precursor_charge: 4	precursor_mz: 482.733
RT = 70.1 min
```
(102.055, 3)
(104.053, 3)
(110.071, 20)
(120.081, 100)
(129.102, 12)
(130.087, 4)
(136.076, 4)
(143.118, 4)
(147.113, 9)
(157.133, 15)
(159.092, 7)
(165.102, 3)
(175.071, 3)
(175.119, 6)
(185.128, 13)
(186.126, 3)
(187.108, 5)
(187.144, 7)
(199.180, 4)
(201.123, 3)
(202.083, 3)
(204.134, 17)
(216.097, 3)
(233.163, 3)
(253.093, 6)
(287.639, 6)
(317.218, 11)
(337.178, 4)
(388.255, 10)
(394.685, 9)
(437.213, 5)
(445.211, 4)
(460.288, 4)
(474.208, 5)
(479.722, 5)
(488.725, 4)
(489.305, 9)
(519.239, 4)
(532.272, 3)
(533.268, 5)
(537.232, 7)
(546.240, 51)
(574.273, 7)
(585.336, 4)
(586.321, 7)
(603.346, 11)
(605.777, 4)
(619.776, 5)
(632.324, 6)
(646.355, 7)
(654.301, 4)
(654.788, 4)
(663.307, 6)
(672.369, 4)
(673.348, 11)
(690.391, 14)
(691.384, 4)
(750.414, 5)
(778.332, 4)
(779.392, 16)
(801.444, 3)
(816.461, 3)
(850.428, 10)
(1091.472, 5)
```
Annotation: [(147.113, "y1"), (204.134, "y2"), (317.218, "y3"), (388.255, "y4"), (489.305, "y5"), (603.346, "y6"), (253.093, "b2"), (437.213, "b4"), (574.273, "b5"), (287.639, "b5 2+"), (673.348, "b6"), (337.178, "b6 2+"), (394.685, "b7 2+"), (445.211, "b8 2+"), (488.725, "b9 2+"), (1091.472, "b10"), (546.240, "b10 2+"), (619.776, "b11 2+"), (129.102, "y1-H2O"), (130.087, "y1-NH3"), (187.108, "y2-NH3"), (585.336, "y6-H2O"), (586.321, "y6-NH3"), (672.369, "y7-H2O"), (479.722, "b9-H2O 2+"), (537.232, "b10-H2O 2+"), (157.133, "int(LA-CO)"), (185.128, "int(LA)"), (202.083, "int(SN)"), (216.097, "int(NT)"), (110.071, "imm H"), (120.081, "imm F")]
Best candidate: HDLAHVDTSDFSNTALGK [99%]
PTMs: none | Chemical formula: C82H126N24O30 | Matched intensity: 70% | Order not fixed by the main ion series: H1-D2, L3-A4

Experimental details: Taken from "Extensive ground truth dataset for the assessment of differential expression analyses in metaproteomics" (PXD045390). Cleavage enzyme: trypsin. For these measurements the instrument was Orbitrap Exploris 480 and fragmentation was done by HCD.